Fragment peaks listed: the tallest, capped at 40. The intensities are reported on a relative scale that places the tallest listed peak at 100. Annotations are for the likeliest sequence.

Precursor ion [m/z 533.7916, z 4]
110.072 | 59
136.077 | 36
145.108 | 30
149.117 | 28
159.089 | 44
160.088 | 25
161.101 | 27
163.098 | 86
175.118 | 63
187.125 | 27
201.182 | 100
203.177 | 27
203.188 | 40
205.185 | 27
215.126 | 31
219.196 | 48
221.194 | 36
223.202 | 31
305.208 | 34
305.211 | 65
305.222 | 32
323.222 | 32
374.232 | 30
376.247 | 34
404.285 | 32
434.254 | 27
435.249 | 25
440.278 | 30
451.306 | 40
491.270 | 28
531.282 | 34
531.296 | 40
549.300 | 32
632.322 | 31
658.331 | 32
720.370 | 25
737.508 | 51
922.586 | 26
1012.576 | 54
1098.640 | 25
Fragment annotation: 305.211 -> whole tag; 175.118 -> y1; 1012.576 -> b3; 737.508 -> b1; 531.282 -> y5
Match: [+304.2054]-K[+304.2054]DC[+57.0215]IFTIDPSTAR (90%)
Modifications: an iTRAQ 8-plex tag on the N-terminus, an iTRAQ 8-plex tag on K1 and carbamidomethylation on C3; Chemical formula: C79[13C]14H154N24[15N]2O28S; Precursor error: -8.6 ppm; Bonds covered: 4 of 12; Organism: Felis catus; Neutral mass: 2131.137 Da; Stretches of unproven order: D2-C3, I4-D8, P9-A12

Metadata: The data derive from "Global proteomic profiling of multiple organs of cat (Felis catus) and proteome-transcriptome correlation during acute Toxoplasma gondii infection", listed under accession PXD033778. Material from Felis catus was analysed. Sample conditions: time: 7 days post-infection. The enzyme used for digestion was trypsin. Measurements were performed with TripleTOF 5600 as the instrument.